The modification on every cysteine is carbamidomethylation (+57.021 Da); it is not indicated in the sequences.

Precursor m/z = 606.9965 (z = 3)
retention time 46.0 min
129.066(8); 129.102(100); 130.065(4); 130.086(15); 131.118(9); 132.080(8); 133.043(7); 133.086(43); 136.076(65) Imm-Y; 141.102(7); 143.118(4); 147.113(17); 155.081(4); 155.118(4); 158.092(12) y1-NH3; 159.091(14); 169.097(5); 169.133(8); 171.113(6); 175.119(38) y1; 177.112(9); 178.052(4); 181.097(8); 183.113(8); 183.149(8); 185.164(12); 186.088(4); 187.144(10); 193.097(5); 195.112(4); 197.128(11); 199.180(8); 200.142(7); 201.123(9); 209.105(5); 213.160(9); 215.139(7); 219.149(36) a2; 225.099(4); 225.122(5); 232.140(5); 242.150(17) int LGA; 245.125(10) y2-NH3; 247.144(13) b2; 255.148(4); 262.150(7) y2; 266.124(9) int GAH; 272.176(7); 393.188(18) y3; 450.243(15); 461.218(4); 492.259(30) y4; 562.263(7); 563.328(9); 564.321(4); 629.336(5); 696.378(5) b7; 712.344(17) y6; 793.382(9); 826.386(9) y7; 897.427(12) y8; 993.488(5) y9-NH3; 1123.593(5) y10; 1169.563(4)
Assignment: VFLGAHALLANGYVMSR
Chance of being right: 0.99
PTMs: none; Precursor mass error: +3.6 ppm; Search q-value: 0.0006; Measured neutral mass: 1817.968 Da

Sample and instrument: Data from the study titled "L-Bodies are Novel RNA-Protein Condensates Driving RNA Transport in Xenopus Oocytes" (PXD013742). Taxonomy: Xenopus laevis. Protein digestion was performed with trypsin. The experiment used Q Exactive as its mass spectrometer.